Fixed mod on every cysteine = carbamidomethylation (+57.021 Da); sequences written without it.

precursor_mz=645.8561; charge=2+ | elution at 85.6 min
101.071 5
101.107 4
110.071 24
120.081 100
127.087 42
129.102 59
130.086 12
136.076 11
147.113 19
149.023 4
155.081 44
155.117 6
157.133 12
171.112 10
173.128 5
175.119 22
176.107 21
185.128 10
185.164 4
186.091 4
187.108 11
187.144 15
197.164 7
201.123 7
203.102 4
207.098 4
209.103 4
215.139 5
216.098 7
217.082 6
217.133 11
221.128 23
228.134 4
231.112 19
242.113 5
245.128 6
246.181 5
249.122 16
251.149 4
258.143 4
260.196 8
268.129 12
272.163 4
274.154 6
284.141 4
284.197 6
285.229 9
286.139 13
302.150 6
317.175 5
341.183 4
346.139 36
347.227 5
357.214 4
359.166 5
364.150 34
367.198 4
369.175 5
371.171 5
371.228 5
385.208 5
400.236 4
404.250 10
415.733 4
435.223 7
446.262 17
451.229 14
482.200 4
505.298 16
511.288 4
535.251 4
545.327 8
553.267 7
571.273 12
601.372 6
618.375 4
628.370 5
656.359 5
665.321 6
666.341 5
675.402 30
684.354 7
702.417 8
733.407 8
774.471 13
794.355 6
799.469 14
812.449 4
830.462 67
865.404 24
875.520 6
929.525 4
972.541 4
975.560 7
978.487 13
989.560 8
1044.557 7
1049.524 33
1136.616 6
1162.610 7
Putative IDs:
1. GPFNTVGITGTVK (confidence 0.99)
Molecular formula: C58H95N15O18 | Error: -0.2 ppm | Cleavages seen: 11 of 12 | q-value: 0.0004 | Measured neutral mass: 1289.698 Da | Residues whose order the peaks leave open: G1-P2
Assignments: Imm-K = 101.107 | Imm-F = 120.081 | a2 = 127.087 | y1-H2O = 129.102 | y1-NH3 = 130.086 | y1 = 147.113 | b2 = 155.081 | y2 = 246.181 | TVG internal = 258.143 | a3 = 274.154 | b3-H2O = 284.141 | b3 = 302.150 | y3 = 347.227 | TVGI internal = 371.228 | y4 = 404.250 | y5 = 505.298 | y6 = 618.375 | y7 = 675.402 | y8 = 774.471 | y9 = 875.520 | y10-NH3 = 972.541 | y10 = 989.560

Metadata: Sample species: Schistosoma mansoni. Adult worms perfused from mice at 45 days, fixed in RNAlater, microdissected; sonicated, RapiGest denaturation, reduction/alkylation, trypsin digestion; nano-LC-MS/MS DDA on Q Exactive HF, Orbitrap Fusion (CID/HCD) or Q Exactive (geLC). Recorded for this sample: material: male posterior third (back end); time: adult, 45 days after mouse infection; sex: male. The proteins underwent trypsin digestion.